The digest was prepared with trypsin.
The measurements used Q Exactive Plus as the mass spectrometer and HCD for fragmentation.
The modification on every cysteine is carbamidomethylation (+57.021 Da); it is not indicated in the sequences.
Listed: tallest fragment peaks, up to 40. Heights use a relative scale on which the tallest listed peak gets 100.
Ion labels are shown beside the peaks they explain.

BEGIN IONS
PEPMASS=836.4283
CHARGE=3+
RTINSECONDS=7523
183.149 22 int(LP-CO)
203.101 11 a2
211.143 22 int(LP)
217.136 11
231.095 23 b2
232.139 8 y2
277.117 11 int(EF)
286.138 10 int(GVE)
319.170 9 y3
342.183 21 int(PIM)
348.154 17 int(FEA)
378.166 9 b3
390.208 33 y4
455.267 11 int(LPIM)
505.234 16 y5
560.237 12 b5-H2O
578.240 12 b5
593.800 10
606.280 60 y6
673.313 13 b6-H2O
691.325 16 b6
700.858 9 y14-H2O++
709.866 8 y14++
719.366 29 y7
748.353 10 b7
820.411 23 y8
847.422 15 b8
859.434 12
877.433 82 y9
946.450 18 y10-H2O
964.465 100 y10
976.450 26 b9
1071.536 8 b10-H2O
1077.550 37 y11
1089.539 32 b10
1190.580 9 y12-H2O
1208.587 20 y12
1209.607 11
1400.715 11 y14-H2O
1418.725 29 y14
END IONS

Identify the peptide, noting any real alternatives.
1. TEFEALGVELPIMISGTITDASGR (prob. 99%)